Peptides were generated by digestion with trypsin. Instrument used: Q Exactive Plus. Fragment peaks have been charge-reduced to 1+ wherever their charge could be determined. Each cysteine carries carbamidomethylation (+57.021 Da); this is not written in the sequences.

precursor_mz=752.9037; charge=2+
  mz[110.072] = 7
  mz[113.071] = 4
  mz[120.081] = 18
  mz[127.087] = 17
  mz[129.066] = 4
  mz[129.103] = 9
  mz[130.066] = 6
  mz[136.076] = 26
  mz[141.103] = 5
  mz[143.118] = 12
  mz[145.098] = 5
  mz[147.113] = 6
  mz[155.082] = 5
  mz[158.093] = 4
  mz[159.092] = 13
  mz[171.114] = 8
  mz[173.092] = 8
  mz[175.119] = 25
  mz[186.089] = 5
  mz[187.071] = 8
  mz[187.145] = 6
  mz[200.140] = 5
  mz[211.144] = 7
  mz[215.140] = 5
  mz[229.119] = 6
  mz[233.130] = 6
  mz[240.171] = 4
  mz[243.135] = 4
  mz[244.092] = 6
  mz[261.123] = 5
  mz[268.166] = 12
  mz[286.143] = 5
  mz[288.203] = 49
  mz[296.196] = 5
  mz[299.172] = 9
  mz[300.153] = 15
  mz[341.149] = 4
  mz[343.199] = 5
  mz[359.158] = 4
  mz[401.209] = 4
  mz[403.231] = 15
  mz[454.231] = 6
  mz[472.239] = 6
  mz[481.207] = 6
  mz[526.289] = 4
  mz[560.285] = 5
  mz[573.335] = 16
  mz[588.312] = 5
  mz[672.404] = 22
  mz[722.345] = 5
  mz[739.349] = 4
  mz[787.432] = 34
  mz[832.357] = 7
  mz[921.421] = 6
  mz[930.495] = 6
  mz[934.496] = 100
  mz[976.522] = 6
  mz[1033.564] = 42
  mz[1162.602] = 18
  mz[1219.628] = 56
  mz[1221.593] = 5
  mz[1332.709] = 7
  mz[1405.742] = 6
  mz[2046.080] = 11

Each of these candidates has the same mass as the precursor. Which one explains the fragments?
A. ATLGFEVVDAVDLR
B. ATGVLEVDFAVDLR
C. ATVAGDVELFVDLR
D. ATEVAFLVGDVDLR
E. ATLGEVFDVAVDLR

E, ATLGEVFDVAVDLR. In terms of matched b and y ions, the counts are 10 for A, 7 for B, 7 for C, 8 for D and 14 for E.

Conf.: 99%
Ion assignments:
120.081: immonium F
143.118: int LG-CO
145.098: a2
155.082: b2-H2O
158.093: y1-NH3
171.114: int LG
173.092: b2
175.119: y1
187.071: int GE
187.145: int TL-CO
215.140: int TL
229.119: int EV
268.166: b3-H2O
288.203: y2
300.153: int LGE
343.199: b4
403.231: y3
454.231: b5-H2O
472.239: b5
573.335: y5
672.404: y6
787.432: y7
934.496: y8
1033.564: y9
1162.602: y10
1219.628: y11
1332.709: y12